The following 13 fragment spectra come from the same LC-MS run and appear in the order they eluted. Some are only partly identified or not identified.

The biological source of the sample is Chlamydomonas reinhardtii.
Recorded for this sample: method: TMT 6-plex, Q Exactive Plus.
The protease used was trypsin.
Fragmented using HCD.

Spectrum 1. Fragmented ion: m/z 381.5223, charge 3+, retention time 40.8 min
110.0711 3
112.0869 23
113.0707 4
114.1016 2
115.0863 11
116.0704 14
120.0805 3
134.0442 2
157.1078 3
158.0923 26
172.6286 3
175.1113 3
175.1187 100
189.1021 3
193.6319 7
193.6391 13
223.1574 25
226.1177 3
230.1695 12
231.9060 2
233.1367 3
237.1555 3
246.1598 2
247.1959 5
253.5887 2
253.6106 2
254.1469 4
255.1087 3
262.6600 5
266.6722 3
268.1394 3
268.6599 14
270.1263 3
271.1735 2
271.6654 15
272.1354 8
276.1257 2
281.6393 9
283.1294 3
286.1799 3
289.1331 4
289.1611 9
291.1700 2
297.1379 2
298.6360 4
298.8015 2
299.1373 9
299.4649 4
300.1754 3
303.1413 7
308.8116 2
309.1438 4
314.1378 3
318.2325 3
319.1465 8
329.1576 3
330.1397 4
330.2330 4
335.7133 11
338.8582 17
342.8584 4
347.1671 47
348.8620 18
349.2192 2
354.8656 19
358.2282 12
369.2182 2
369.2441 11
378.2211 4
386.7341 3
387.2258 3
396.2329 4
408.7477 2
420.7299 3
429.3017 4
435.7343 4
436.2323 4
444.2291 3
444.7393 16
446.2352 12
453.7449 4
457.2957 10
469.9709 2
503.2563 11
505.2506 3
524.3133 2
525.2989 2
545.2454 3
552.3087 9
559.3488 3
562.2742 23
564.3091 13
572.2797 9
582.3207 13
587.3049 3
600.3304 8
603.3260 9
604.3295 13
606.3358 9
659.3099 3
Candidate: (tmt)-RSS(ph)GVGDR (90%); alternatively (tmt)-RS(ph)SGVGDR (5%)
Same sequence; the site is what is uncertain.
Matched peaks (best match):
y1 175.12
y3 347.17
y4 446.24
y5 503.26
b1^2 193.64
b2^2 237.16
y1-18 157.11
y1-17 158.09
y2-18 272.14
y3-18 329.16
y3-17 330.14
y6-98 572.28
y7-98 659.31
b3-98^2 271.67
b4-98^2 300.18
b6-98^2 378.22
b7-98^2 435.73
precursor-98^3 348.86
imm R-17 112.09
intact tag 230.17
b7-98^2 M+1 436.23

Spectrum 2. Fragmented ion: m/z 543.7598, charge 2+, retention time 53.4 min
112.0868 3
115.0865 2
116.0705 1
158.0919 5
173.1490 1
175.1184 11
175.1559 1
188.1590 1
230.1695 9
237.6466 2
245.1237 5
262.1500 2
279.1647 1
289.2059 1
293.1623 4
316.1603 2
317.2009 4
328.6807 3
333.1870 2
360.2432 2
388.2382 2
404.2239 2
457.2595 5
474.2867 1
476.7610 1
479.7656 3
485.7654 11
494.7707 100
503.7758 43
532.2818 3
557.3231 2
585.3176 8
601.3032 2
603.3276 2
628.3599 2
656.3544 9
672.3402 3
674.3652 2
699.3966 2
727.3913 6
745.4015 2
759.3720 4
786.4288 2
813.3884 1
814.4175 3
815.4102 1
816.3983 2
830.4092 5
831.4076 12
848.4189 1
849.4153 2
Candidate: (tmt)-SAS(ph)QAASR (99%)
Matched peaks:
y1 175.12
y2 262.15
y3 333.19
y4 404.22
y5 532.28
b1 317.20
b2 388.24
y1-17 158.09
y2-17 245.12
y3-17 316.16
y6-98 601.30
y7-98 672.34
b3-98 457.26
b4-98 585.32
b5-98 656.35
b6-98 727.39
b7-98 814.42
a1 289.21
a2 360.24
precursor-98^2 494.77
imm R-17 112.09
intact tag 230.17

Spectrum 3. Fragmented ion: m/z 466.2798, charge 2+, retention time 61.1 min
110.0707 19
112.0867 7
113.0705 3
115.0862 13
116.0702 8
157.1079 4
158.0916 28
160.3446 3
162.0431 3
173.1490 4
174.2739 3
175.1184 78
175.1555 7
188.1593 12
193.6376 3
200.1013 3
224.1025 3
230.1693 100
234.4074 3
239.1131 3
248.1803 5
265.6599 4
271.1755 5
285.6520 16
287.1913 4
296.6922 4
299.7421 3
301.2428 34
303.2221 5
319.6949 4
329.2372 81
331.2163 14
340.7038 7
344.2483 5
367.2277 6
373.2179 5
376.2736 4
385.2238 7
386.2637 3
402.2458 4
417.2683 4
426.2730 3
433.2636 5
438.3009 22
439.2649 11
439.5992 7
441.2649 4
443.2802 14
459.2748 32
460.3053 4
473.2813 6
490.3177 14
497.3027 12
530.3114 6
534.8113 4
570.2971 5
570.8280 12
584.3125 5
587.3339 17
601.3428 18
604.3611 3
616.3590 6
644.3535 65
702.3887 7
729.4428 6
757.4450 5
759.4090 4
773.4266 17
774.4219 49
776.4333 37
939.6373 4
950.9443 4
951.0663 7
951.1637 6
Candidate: (tmt)-TQAGGLR (99%)
Matched peaks:
y1 175.12
y4 402.25
y5 473.28
y6 601.34
b1 331.22
b2 459.27
b3 530.31
b4 587.33
b5 644.35
b6 757.45
y1-18 157.11
y1-17 158.09
y2-17 271.18
y6-17 584.31
b2-18 441.26
a1 303.22
a5 616.36
a6 729.44
imm R-17 112.09
intact tag 230.17

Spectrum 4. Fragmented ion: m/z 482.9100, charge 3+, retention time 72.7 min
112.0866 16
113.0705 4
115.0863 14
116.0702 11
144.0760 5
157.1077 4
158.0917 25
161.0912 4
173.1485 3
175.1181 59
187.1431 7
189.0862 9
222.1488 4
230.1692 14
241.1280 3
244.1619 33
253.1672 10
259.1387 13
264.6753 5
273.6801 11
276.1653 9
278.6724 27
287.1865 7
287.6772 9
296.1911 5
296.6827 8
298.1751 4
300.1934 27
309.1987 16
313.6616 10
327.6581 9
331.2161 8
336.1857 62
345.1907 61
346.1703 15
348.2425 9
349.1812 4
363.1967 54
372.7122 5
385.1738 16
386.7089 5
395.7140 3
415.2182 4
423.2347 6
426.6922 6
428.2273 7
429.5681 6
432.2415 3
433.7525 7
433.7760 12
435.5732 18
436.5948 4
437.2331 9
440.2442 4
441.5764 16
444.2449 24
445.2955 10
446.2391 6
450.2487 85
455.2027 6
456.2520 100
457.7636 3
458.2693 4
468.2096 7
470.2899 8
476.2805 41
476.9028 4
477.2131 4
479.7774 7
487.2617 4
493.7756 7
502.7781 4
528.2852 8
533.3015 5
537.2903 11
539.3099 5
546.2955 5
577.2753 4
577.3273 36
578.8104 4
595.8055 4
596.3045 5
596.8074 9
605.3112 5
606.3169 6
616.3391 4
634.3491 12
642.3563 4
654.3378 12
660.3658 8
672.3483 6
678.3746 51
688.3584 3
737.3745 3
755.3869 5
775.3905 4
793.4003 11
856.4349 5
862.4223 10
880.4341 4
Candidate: (tmt)-TRS(ph)DTTISTR (99%)
Matched peaks:
y1 175.12
y2 276.17
y3 363.20
y4 476.28
y5 577.33
y6 678.37
y7 793.40
b1 331.22
b2^2 244.16
b3^2 327.66
b4^2 385.17
y1-18 157.11
y1-17 158.09
y2-17 259.14
y3-17 346.17
y4-18 458.27
y6-18 660.37
y7-18 775.39
y8-98 862.42
b2-17 470.29
b3-98^2 278.67
b4-98^2 336.19
b5-98^2 386.71
b5-18^2 426.69
b6-98^2 437.23
b6-18^2 477.21
b7-98^2 493.78
b8-98^2 537.29
b8-18^2 577.28
precursor-98^3 450.25
precursor-18^3 476.90
int(ST-28) 161.09
int(ST) 189.09
imm R-17 112.09
intact tag 230.17

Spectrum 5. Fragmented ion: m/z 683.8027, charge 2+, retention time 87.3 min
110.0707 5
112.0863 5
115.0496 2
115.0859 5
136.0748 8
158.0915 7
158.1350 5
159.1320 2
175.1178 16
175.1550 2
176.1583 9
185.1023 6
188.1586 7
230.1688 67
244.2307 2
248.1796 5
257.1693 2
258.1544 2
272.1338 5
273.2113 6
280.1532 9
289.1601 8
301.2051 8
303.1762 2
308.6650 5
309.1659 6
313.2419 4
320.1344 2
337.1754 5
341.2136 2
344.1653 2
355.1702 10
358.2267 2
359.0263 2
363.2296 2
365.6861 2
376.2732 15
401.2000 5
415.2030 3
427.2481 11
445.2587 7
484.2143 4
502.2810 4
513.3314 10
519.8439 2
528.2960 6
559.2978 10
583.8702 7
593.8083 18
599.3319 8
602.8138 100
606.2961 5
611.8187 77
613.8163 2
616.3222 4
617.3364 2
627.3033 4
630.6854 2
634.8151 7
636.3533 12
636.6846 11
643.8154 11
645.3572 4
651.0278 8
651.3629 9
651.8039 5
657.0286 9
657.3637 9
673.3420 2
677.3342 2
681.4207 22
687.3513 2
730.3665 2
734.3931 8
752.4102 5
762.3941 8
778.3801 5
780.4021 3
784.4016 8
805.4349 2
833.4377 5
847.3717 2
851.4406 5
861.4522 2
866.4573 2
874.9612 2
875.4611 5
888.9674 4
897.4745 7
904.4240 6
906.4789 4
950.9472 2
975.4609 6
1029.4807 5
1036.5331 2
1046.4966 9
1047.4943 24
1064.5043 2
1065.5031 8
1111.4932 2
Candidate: (tmt)-AGST(ph)AYAM(ox)GGR (70%); alternatively (tmt)-AGS(ph)TAYAM(ox)GGR (15%)
Same sequence; the site is what is uncertain.
Matched peaks (best match):
y1 175.12
y3 289.16
b1 301.21
b2 358.23
b3 445.26
y1-17 158.09
y3-17 272.13
y6-64 606.30
y7-64 677.33
b3-18 427.25
b4-98 528.30
b5-98 599.33
b6-98 762.39
b7-98 833.44
a1 273.21
precursor-98^2 634.82
precursor-64^2 651.80
imm R-17 112.09
imm Y 136.07
intact tag 230.17

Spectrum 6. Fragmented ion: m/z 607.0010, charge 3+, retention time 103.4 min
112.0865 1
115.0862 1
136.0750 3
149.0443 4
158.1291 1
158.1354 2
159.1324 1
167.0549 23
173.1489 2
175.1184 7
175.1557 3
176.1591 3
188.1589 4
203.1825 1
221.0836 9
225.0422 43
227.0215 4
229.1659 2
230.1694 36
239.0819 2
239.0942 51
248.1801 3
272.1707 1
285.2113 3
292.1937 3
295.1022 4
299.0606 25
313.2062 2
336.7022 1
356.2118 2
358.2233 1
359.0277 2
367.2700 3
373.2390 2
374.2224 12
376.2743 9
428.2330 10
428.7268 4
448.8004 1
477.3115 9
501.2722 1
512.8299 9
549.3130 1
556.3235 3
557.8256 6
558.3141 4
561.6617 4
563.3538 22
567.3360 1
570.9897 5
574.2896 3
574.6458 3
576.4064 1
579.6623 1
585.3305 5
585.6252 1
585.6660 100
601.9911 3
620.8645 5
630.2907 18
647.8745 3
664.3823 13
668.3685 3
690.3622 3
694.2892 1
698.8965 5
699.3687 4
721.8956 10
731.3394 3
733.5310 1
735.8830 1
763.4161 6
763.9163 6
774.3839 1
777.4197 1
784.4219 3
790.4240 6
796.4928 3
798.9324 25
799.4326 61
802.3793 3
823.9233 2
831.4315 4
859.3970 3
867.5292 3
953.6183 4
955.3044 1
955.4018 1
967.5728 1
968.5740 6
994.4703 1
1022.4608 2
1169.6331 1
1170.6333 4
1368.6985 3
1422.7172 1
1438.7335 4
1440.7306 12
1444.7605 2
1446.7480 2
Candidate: (tmt)-M(ox)DSDTAGYK(tmt)K(tmt) (90%)
Matched peaks:
y1 376.27
y2 733.53
y2^2 367.27
y3^2 448.80
y4 953.62
y4^2 477.31
y5^2 512.83
y6^2 563.35
y7^2 620.86
y8^2 664.38
y9^2 721.90
b4 694.29
b2-64 428.23
b4-64 630.29
b5-64 731.34
b6-64 802.38
b7-64 859.40
b8-64 1022.46
precursor-64^3 585.67
imm Y 136.08
intact tag 230.17

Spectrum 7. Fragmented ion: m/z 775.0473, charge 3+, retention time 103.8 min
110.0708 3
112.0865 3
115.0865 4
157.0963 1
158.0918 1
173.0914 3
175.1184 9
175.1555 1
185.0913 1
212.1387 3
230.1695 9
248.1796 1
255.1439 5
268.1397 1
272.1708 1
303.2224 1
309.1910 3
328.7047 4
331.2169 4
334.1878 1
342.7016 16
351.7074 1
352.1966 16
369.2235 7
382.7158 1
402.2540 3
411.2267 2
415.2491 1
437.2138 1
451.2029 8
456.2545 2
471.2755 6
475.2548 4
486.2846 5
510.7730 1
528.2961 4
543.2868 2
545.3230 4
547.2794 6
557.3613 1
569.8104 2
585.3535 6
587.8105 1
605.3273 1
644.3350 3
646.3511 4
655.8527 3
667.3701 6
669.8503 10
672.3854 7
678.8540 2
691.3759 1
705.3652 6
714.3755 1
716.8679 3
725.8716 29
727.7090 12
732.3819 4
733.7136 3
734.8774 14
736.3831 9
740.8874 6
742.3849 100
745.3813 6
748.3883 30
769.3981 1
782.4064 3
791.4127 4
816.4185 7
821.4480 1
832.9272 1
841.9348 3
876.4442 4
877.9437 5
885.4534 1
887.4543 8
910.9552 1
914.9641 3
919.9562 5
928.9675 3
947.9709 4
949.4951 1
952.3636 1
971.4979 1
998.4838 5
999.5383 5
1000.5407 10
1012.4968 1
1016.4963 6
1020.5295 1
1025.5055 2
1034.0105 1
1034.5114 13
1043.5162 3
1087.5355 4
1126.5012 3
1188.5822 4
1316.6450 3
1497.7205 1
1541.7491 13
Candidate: (tmt)-TAS(ph)GRPGAGATAEAATTSSPPR (99%)
Matched peaks:
y1 175.12
y2 272.17
y3 369.22
y4 456.25
y5 543.29
y6 644.34
y7 745.38
y8 816.42
y9 887.45
y10 1016.50
y11 1087.54
y12 1188.58
y14 1316.65
y17 1541.75
y19^2 877.94
b1 331.22
b2 402.25
y1-17 158.09
y2-17 255.14
y3-17 352.20
y10-18 998.48
y21-98^2 947.97
b3-98 471.28
b4-98 528.30
b5-98^2 342.70
b11-98^2 569.81
b12-98^2 605.33
b13-98^2 669.85
b14-98^2 705.37
b15-98^2 740.89
b16-98^2 791.41
b17-98^2 841.93
b18-98^2 885.45
b19-98^2 928.97
a1 303.22
precursor-98^3 742.38
int(SP-28) 157.10
int(AT) 173.09
int(SP) 185.09
imm R-17 112.09
intact tag 230.17

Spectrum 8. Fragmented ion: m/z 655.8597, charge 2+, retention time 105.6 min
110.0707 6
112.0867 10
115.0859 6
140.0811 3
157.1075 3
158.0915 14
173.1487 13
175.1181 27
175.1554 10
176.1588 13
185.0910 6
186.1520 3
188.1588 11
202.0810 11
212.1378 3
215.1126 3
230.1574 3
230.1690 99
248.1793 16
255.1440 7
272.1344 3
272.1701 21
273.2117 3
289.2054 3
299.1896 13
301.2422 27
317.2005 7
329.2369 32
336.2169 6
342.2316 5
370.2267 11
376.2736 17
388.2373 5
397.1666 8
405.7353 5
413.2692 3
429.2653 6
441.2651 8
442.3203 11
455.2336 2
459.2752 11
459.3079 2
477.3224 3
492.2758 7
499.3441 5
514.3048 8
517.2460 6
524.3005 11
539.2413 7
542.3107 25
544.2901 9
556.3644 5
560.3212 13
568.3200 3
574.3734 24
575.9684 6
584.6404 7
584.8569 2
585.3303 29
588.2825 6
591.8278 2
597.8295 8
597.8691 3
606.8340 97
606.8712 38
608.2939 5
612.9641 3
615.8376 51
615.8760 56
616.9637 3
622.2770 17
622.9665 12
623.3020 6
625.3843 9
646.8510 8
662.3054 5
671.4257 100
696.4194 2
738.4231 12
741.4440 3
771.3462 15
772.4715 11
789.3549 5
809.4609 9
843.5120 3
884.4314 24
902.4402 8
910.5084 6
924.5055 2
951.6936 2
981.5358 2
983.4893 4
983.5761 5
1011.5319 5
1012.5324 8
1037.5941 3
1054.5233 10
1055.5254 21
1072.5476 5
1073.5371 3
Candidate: (tmt)-S(ph)AATPPTK(tmt) (99%)
Matched peaks:
y1 376.27
y2 477.32
y3 574.37
y4 671.43
y4^2 336.22
y5 772.47
y6 843.51
b1 397.17
b3 539.24
y2-18 459.31
y3-18 556.36
b2-98 370.23
b3-98 441.27
b4-98 542.31
b4-18 622.28
precursor-98^2 606.87
precursor-18^2 646.85
intact tag 230.17

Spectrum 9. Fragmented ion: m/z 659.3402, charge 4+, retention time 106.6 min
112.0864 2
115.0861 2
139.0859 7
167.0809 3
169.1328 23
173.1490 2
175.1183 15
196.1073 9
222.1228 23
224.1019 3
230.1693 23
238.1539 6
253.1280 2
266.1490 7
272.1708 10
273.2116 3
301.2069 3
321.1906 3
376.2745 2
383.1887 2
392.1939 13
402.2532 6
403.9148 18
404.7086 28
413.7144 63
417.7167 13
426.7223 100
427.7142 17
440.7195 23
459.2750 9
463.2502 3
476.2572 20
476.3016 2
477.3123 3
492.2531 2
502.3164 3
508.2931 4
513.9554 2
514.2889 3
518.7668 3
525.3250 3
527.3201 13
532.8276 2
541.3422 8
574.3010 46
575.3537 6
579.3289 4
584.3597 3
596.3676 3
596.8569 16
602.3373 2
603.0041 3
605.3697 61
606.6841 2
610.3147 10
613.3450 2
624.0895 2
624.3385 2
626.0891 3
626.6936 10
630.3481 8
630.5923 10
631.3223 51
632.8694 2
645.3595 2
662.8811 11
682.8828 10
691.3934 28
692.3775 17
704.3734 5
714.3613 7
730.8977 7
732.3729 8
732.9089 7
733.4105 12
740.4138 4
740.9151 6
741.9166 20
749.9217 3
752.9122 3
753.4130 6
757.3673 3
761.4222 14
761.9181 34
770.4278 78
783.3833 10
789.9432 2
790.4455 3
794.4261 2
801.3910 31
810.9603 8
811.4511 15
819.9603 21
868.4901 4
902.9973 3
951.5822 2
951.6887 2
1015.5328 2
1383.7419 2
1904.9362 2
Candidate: (tmt)-ATGDGTS(ph)PVGTGDGAGAAK(tmt)PRPR (98%)
Matched peaks:
y1 175.12
y2 272.17
y4 525.33
y6^2 477.31
y8^2 541.34
y10^2 605.37
y10^3 403.91
y11^2 662.88
y12^2 691.39
y13^2 741.92
y14^2 770.43
y14^3 513.96
y15^2 819.96
y16^2 868.49
y16^3 579.33
b1 301.21
b2 402.25
b3 459.28
b4 574.30
b5 631.32
b6 732.37
y4-17 508.29
y8-17^2 532.83
y10-17^2 596.86
y12-17^2 682.88
y13-18^2 732.91
y13-17^2 733.41
y14-18^2 761.42
y14-17^2 761.92
y15-18^2 810.96
y15-17^2 811.45
y17-98^2 903.00
b6-18 714.36
b7-98 801.39
a1 273.21
a6 704.37
imm R-17 112.09
intact tag 230.17
y14^3 M+1 514.29

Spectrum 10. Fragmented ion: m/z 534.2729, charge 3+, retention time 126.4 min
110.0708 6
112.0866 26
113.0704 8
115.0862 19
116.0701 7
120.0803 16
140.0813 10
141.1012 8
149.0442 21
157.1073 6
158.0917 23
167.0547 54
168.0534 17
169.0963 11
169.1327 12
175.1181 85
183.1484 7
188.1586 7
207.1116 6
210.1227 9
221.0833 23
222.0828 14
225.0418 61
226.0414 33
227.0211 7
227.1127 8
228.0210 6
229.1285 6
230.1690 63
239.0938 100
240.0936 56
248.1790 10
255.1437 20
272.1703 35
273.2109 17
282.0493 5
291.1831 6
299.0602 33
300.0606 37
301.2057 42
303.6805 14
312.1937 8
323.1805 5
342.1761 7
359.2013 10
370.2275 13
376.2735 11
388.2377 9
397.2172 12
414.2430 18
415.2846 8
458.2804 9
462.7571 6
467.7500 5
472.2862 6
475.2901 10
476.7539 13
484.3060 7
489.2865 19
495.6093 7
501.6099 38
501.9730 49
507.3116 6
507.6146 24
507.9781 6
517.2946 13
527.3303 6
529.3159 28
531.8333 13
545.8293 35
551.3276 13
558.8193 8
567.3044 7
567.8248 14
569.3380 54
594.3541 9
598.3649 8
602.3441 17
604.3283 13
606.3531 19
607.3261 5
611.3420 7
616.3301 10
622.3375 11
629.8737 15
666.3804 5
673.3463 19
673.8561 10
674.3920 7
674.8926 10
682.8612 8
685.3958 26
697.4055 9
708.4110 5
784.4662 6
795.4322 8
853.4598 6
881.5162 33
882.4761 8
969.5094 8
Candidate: (tmt)-AS(ph)FSSSRPLSPR (75%); alternatively (tmt)-ASFS(ph)SSRPLSPR (10%); alternatively (tmt)-ASFSSS(ph)RPLSPR (5%); alternatively (tmt)-ASFSS(ph)SRPLSPR (5%)
Same sequence; the site is what is uncertain.
Matched peaks (best match):
y1 175.12
y2 272.17
y3 359.20
y4 472.29
y5 569.34
y10^2 567.30
b1 301.21
y1-18 157.11
y1-17 158.09
y2-17 255.14
y3-17 342.18
y5-18 551.33
y6-17 708.41
y8-17 882.48
y9-17 969.51
b2-98 370.23
b3-98 517.29
b4-98 604.33
b7-98^2 467.75
b10-98^2 616.33
a1 273.21
precursor-98^3 501.61
imm R-17 112.09
imm F 120.08
intact tag 230.17

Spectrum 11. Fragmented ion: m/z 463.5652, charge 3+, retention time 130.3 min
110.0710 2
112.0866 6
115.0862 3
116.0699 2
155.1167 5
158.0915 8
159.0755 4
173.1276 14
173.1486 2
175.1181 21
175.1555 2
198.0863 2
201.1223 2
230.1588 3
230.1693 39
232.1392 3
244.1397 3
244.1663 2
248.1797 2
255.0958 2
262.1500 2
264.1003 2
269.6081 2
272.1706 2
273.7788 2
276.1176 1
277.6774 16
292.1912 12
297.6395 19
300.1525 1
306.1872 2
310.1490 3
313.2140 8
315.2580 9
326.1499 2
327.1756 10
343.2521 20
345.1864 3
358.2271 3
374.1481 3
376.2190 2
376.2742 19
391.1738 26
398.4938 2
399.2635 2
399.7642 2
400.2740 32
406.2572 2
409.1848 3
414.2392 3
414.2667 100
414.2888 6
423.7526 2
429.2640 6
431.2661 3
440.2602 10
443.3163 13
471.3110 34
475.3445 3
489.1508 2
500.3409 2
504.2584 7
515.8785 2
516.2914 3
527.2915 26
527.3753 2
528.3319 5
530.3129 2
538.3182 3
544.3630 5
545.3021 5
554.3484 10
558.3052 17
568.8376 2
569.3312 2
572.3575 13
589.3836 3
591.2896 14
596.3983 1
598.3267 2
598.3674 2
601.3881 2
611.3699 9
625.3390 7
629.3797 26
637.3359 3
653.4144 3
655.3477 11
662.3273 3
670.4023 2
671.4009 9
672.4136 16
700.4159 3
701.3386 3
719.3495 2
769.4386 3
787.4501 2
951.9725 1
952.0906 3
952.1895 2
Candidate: (tmt)-LGATGASIM(ox)S(ph)R (98%)
Matched peaks:
y1 175.12
y3 489.15
b1 343.25
b2 400.27
b3 471.31
b4 572.36
b5 629.38
b6 700.42
b7 787.45
y1-17 158.09
y2-98 244.14
y3-98 391.17
y4-98 504.26
y5-98 591.29
y6-98 662.33
y7-98 719.35
b4-18 554.35
b5-18 611.37
b7-18 769.44
a1 315.26
a3 443.32
a4 544.36
a5 601.39
imm R-17 112.09
intact tag 230.17

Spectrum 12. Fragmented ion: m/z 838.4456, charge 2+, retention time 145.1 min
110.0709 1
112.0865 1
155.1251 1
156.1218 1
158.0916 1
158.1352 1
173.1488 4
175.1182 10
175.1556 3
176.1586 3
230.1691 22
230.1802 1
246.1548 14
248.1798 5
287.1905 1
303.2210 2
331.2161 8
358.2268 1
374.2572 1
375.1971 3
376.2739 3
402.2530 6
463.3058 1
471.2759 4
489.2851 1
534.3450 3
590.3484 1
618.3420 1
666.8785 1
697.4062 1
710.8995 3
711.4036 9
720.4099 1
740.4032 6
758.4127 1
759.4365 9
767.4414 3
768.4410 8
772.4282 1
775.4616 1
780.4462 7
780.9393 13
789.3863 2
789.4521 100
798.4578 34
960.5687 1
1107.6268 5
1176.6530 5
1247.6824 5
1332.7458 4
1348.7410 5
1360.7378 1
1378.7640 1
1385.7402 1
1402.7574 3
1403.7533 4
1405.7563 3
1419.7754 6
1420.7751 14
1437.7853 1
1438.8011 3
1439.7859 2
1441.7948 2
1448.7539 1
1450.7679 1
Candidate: (tmt)-TAS(ph)FVK(tmt)EEAR (99%)
Matched peaks:
y1 175.12
y2 246.15
y3 375.20
y6 960.57
y7 1107.63
b1 331.22
b2 402.25
y1-17 158.09
y8-98 1176.65
y9-98 1247.68
b3-98 471.28
b4-98 618.34
b8-98 1332.75
b8-98^2 666.88
a1 303.22
a2 374.26
precursor-98^2 789.45
imm R-17 112.09
intact tag 230.17

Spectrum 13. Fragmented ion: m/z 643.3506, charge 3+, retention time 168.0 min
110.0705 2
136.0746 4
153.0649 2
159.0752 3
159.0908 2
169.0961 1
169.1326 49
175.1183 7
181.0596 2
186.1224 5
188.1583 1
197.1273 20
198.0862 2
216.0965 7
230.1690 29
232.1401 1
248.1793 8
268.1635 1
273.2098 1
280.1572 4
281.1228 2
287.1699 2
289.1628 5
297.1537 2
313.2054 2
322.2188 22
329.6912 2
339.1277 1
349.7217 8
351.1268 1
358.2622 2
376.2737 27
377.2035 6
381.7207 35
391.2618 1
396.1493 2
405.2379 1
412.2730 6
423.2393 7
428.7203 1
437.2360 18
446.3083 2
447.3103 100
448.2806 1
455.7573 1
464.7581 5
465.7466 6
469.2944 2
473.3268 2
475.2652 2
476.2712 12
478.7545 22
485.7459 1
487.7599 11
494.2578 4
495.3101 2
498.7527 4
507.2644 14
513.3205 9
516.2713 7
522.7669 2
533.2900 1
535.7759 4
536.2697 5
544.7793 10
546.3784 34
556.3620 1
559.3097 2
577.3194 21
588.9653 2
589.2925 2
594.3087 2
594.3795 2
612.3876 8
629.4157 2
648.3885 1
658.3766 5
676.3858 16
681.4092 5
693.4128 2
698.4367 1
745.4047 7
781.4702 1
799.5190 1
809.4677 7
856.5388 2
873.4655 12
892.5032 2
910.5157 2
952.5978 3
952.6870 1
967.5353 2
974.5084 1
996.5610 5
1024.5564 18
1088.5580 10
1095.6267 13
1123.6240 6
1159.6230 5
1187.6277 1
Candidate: (tmt)-M(ox)VTVS(ph)QTGGVPVAK(tmt) (98%)
Matched peaks:
y1 376.27
y2 447.31
y3 546.38
y4^2 322.22
y6 799.52
y7 856.54
b1 377.20
b2 476.27
b3 577.32
b4 676.39
y1-18 358.26
b2-64 412.27
b3-64 513.32
b3-18 559.31
b4-64 612.39
b4-18 658.38
b5-98 745.40
b6-98 873.47
b7-98 974.51
b9-98 1088.56
b10-98 1187.63
a2 448.28
a4 648.39
int(TGG-18) 198.09
int(TGG) 216.10
int(PVA) 268.16
intact tag 230.17